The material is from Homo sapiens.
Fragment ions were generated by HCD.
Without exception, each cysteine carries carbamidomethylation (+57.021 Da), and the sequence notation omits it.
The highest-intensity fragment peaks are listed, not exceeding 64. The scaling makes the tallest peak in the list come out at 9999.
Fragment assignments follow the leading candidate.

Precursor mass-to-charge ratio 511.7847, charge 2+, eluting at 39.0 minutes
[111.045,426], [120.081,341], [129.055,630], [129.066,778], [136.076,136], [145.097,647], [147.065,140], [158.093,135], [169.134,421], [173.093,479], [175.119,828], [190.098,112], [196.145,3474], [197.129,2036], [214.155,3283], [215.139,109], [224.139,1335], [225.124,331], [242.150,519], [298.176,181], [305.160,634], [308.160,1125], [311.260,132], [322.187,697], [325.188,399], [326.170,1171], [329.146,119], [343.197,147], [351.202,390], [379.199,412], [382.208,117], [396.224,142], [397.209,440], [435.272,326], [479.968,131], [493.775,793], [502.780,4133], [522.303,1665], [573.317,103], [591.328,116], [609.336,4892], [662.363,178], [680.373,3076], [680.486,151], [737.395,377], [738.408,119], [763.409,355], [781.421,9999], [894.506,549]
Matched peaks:
y1 175.119
y2 322.187
y3 435.272
y4 522.303
y5 609.336
y6 680.373
y7 781.421
y8 894.506
b2 242.150
b3 343.197
y1-NH3 158.093
y2-NH3 305.160
y5-H2O 591.328
y6-H2O 662.363
y7-H2O 763.409
y7-H2O++ 382.208
b2-H2O 224.139
b2-NH3 225.124
b3-H2O 325.188
b3-NH3 326.170
b4-H2O 396.224
b4-NH3 397.209
a2 214.155
precursor-H2O++ 502.780
internal-TA-CO 145.097
internal-TA 173.093
internal-IT-H2O 197.129
internal-IT 215.139
imm(F) 120.081
Peptide call: QITASSIFR
Probability correct: 0.99
Modifications: none
Mass error: -0.8 ppm
Share of listed intensity explained: 79%